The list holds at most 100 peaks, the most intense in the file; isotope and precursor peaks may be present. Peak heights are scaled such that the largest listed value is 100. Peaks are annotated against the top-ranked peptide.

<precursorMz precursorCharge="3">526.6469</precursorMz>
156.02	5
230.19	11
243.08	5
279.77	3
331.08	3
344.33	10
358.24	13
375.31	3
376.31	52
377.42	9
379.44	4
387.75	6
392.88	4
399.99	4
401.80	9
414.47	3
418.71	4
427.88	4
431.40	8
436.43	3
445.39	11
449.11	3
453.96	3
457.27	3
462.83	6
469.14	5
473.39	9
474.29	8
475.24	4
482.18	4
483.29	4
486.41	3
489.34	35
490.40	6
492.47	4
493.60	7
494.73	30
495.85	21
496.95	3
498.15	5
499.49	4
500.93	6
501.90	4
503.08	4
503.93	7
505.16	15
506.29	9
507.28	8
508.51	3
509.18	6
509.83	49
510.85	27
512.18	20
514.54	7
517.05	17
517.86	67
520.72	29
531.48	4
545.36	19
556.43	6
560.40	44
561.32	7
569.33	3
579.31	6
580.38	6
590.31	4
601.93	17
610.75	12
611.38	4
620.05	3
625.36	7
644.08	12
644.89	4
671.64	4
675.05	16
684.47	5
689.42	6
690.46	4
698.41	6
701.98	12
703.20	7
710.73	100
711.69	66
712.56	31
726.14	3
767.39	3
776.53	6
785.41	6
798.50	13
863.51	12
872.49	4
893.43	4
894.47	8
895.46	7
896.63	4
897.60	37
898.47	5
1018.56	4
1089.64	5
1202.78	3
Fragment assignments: b_4++ or y_1-H2O (358.24), y_1 (376.31), y_1 iso1 (377.42), b_5++ (401.80), b_6++ (445.39), y_2 (489.34), y_2 iso1 (490.40), b_7++ (509.83), p-H2O+++ (520.72), b_8++ (545.36), y_3 (560.40), y_3 iso1 (561.32), b_9++ (601.93), y_9++ (625.36), y_4 (689.42), b_4-NH3 (698.41), y_5 (776.53), y_6 (863.51), b_7 (1018.56), b_8 (1089.64), b_9 (1202.78)
Peptide call: [+229.1629]-VRTESSEALK[+229.1629]
Estimated probability: 99%
Modifications: a TMT 6/10/11-plex tag on the N-terminus and a TMT 6/10/11-plex tag on K10 | Formula: C62[13C]8H122N16[15N]2O22 | Monoisotopic mass: 1576.9190 Da | Intensity explained: 30% | Bond coverage: 7 of 9 | Taxon: Mus musculus | Neutral mass: 1576.919 Da

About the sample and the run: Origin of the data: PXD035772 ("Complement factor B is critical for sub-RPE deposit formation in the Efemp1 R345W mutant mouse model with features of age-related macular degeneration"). The sample was taken from Mus musculus. The proteins had been digested by trypsin. For these measurements the instrument was Orbitrap Fusion Lumos and fragmentation was done by CID. The fragment scans are low resolution (about ±0.5 m/z).